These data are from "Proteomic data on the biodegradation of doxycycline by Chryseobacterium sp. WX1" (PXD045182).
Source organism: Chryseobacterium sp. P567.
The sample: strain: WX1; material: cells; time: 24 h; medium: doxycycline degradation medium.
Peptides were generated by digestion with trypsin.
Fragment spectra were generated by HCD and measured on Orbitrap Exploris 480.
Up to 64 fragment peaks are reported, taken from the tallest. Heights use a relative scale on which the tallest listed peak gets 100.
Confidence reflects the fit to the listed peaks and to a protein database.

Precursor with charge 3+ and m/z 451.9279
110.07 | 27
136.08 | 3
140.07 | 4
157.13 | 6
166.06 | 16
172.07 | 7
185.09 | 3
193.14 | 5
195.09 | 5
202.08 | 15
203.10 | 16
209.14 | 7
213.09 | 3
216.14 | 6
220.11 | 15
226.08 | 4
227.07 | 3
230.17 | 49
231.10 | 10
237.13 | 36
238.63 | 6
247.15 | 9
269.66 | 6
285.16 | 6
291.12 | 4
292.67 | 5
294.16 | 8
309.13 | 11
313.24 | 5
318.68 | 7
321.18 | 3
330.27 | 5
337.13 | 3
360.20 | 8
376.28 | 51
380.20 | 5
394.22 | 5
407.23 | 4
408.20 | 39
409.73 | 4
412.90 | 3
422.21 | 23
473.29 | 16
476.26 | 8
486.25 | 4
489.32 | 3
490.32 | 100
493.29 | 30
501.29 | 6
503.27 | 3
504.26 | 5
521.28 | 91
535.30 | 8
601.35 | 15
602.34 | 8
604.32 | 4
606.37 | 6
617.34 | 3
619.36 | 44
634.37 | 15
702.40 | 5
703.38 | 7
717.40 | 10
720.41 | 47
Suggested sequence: VHGNLLTENK[TMT6plex] [confident, 99%]
Mods: a TMT 6/10/11-plex tag on K10 | Chemical formula: C56[13C]4H101N16[15N]O18 | Precursor error: +0.3 ppm | Matched intensity: 79% | Bonds covered: 8 of 9 | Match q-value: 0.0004 | Precursor neutral mass: 1352.762 Da | Order not fixed by the main ion series: V1-H2
Interpreted peaks:
Imm-H	110.07
internal-GN	172.07
internal-HG	195.09
internal-TE-CO	203.10
a2	209.14
internal-TE-H2O	213.09
tag ion	230.17
internal-TE	231.10
b2	237.13
internal-GNL	285.16
b3	294.16
internal-HGN	309.13
y1	376.28
a4	380.20
b4	408.20
internal-HGNL	422.21
y2-NH3	473.29
y2	490.32
a5	493.29
b5-H2O	503.27
b5-NH3	504.26
b5	521.28
y3-H2O	601.35
y3-NH3	602.34
a6	606.37
b6-NH3	617.34
y3	619.36
b6	634.37
y4-H2O	702.40
y4-NH3	703.38
b7-H2O	717.40
y4	720.41